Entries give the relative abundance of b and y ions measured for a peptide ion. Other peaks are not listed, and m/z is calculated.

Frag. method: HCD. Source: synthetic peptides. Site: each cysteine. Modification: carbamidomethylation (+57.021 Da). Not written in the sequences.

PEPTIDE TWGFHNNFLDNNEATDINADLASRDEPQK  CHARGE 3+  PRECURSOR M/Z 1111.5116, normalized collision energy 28
147.113 22 y1+
275.171 8 y2+
288.134 35 b2+
345.156 23 b3+
372.224 100 y3+
430.217 3 y7++
465.736 5 y8++
492.224 6 b4+
501.267 34 y4+
522.278 49 y9++
559.264 4 b9++
579.791 8 y10++
615.310 8 y11++
616.294 9 y5+
616.778 5 b10++
629.283 30 b5+
672.331 31 y12++
673.799 7 b11++
728.873 41 y13++
730.821 15 b12++
743.326 21 b6+
772.395 10 y6+
795.342 34 b13++
830.861 7 b14++
836.910 19 y15++
857.369 25 b7+
859.427 30 y7+
872.429 19 y16++
881.384 6 b15++
930.464 40 y8+
936.950 8 y17++
938.898 17 b16++
993.972 8 y18++
1004.437 39 b8+
1043.548 44 y9+
1050.993 29 y19++
1087.980 7 b19++
1108.507 20 y20++
1117.521 41 b9+
1158.575 46 y10+
1165.049 19 y21++
1229.612 39 y11+
1232.548 33 b10+
1238.583 11 y22++
1295.604 13 y23++
1343.655 71 y12+
1346.591 14 b11+
1352.626 27 y24++
1416.634 11 b25++
1421.155 13 y25++
1456.739 18 y13+
1481.155 23 b26++
1523.200 7 y27++
1571.766 20 y14+
1589.677 13 b13+
1593.711 5 b28++
1660.714 6 b14+
1672.814 15 y15+
1743.851 11 y16+

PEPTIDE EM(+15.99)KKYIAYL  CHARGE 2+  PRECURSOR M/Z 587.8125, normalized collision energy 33
132.102 36 y1+
277.085 6 b2+
295.165 100 y2+
366.202 3 y3+
385.726 22 y6++
522.265 7 b8++
523.291 4 y8++
533.275 4 b4+
696.339 10 b5+
770.445 10 y6+
809.423 9 b6+
880.460 22 b7+
898.540 12 y7+
1043.523 6 b8+

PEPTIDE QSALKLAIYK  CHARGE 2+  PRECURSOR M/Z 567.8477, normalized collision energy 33
147.113 100 y1+
216.098 10 b2+
287.135 15 b3+
310.176 65 y2+
423.260 10 y3+
494.297 17 y4+
503.818 11 y9++
607.381 27 y5+
712.435 8 b7+
735.476 29 y6+
848.560 11 y7+
919.598 15 y8+

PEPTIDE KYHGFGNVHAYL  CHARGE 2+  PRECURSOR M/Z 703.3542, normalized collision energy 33
132.102 28 y1+
292.166 12 b2+
295.165 21 y2+
402.693 5 b7++
429.224 27 b3+
452.227 10 b8++
486.246 4 b4+
503.261 30 y4+
520.757 100 b9++
556.275 85 b10++
557.775 30 y10++
602.330 5 y5+
633.314 4 b5+
637.807 41 b11++
639.307 9 y11++
773.394 5 y7+
804.379 15 b7+
903.447 58 b8+
920.462 6 y8+
977.484 14 y9+
1040.506 8 b9+
1111.543 4 b10+
1114.543 10 y10+
1277.606 22 y11+

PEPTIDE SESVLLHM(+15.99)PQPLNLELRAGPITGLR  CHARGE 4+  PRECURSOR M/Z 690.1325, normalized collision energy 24
175.119 1 y1+
217.082 69 b2+
304.114 18 b3+
328.708 1 y6++
345.224 1 y3+
383.708 1 b7++
403.182 8 b4+
446.272 1 y4+
457.226 3 b8++
470.612 1 y13+++
505.752 2 b9++
516.266 6 b5+
527.330 6 y10++
540.658 20 y15+++
569.782 18 b10++
583.344 1 y16+++
591.851 4 y11++
615.695 5 y17+++
618.308 2 b11++
629.350 2 b6+
648.393 5 y12++
656.409 1 y6+
664.707 3 y18+++
674.850 2 b12++
682.366 1 b18+++
705.415 23 y13++
710.393 17 y19+++
731.872 1 b13++
748.088 23 y20+++
761.957 4 y14++
766.409 2 b7+
785.782 40 y21+++
788.414 1 b14++
810.483 100 y15++
818.805 15 y22+++
847.816 79 y23+++
874.513 1 y16++
890.830 1 y24+++
913.445 4 b8+
923.039 15 y17++
996.557 3 y18++
1065.086 1 y19++
1138.556 4 b10+

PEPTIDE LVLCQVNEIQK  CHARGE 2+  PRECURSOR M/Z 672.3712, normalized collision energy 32
147.113 17 y1+
213.160 100 b2+
275.171 18 y2+
326.244 12 b3+
388.255 15 y3+
429.738 1 y7++
486.274 4 b4+
509.753 28 y8++
517.298 11 y4+
566.295 15 y9++
614.333 6 b5+
615.829 1 y10++
631.341 44 y5+
713.401 4 b6+
730.409 43 y6+
827.444 1 b7+
858.468 58 y7+
956.487 3 b8+
1018.499 68 y8+
1131.583 75 y9+
1230.651 4 y10+

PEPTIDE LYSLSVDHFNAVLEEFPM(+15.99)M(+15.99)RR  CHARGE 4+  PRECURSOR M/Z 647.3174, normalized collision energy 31
175.119 10 y1+
277.155 33 b2+
364.187 10 b3+
435.210 10 y6++
499.731 5 y7++
564.252 4 y8++
588.788 5 b10++
603.624 10 y14+++
620.794 7 y9++
641.966 9 y15+++
670.328 3 y10++
673.841 2 b12++
674.989 9 y16+++
704.000 43 y17+++
705.847 6 y11++
741.694 16 y18+++
762.869 8 y12++
770.705 100 y19+++
804.717 6 b20+++
825.059 21 y20+++
836.403 12 y13++
904.932 10 y14++
915.457 3 b8+
962.446 9 y15++
1011.980 4 y16++
1055.496 9 y17++

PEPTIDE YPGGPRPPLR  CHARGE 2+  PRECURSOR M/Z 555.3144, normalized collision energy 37
175.119 100 y1+
261.123 9 b2+
288.203 1 y2+
314.664 1 b6++
318.145 4 b3+
363.190 1 b7++
368.235 6 y6++
375.166 4 b4+
385.256 3 y3+
396.746 8 y7++
411.716 1 b8++
425.256 9 y8++
468.259 1 b9++
473.783 65 y9++
482.309 50 y4+
628.320 16 b6+
725.373 1 b7+
735.462 1 y6+
792.484 2 y7+
822.426 1 b8+
849.505 7 y8+
935.510 30 b9+
946.558 3 y9+

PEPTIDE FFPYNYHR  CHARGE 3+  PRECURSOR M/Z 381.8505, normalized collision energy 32
175.119 53 y1+
295.144 14 b2+
295.146 14 y4++
312.178 18 y2+
376.677 8 y5++
425.204 22 y6++
475.241 20 y3+
589.284 84 y4+
752.347 100 y5+
849.400 5 y6+

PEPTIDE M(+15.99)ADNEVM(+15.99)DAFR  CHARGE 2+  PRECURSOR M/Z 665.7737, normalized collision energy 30
175.119 25 y1+
219.080 81 b2+
322.187 23 y2+
334.107 36 b3+
393.224 45 y3+
448.150 14 b4+
499.224 4 y8++
508.251 46 y4+
577.192 30 b5+
655.287 100 y5+
676.261 6 b6+
754.355 94 y6+
883.398 42 y7+
997.441 66 y8+
1112.468 86 y9+
1183.505 27 y10+

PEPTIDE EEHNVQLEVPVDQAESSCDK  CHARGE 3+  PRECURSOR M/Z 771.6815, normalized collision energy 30
147.113 10 y1+
262.140 3 y2+
369.164 5 b6++
396.151 3 b3+
422.170 6 y3+
425.706 16 b7++
462.690 4 y8++
490.228 13 b8++
509.202 12 y4+
510.194 11 b4+
539.762 3 b9++
596.234 26 y5+
609.263 30 b5+
618.264 100 y11++
725.277 28 y6+
737.321 36 b6+
796.314 35 y7+
850.405 31 b7+
924.373 19 y8+
979.448 73 b8+
1039.400 56 y9+
1078.516 42 b9+
1138.468 23 y10+
1235.521 83 y11+

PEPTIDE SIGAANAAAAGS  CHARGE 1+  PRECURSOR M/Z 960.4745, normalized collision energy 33
106.050 2 y1+
163.071 9 y2+
201.123 27 b2+
234.108 13 y3+
258.145 79 b3+
305.146 13 y4+
329.182 69 b4+
376.183 12 y5+
400.219 55 b5+
447.220 7 y6+
514.262 32 b6+
561.263 6 y7+
585.299 100 b7+
632.300 3 y8+
656.336 41 b8+
727.373 26 b9+
798.410 6 b10+
855.432 2 b11+